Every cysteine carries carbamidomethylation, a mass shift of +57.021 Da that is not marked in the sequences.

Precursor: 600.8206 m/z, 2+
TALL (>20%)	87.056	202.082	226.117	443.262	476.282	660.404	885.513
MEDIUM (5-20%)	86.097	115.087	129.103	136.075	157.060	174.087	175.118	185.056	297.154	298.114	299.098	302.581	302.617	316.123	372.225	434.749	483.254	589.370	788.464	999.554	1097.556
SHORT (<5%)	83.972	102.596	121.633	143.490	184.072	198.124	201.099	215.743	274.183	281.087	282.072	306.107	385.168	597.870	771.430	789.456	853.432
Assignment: NSNPQAITTVR
P(correct): 99%
Elemental formula: C49H85N17O18; Theoretical neutral mass: 1199.6258 Da; Precursor mass error: +0.7 ppm; Bonds covered: 8 of 10; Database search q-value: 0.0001; Source protein: Pre-mRNA-splicing ATP-dependent RNA helicase PRP28 (ASPBRDRAFT_55768, A0A1L9UHM7); Location: 50-60; Protein's organism: Aspergillus brasiliensis; Neutral mass: 1199.627 Da
Peaks accounted for: imm L/I 86.097, a(1) 87.056, a(2) 174.087, y(1) 175.118, b(2)-H2O 184.072, b(2)-NH3 185.056, internal PQ-CO 198.124, b(2) 202.082, internal PQ 226.117, y(2) 274.183, internal PQA 297.154, b(3)-H2O 298.114, b(3)-NH3 299.098, b(3) 316.123, y(8)-NH3²⁺ 434.749, y(8)²⁺ 443.262, y(4) 476.282, y(5) 589.370, y(6) 660.404, y(7)-NH3 771.430, y(7) 788.464, y(8) 885.513, y(9) 999.554

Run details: Sample source (organism): Aspergillus brasiliensis CBS 101740. Proteins briefly migrated in SDS-PAGE, excised as a single band, cysteines alkylated, trypsin digested; label-free LC-MS/MS on a Q Exactive HF. Recorded for this sample: strain: CBS 101740; material: conidia; treatment: untreated control; dose: 0 J/cm2. Digest: trypsin. The experiment used Q Exactive HF as its mass spectrometer.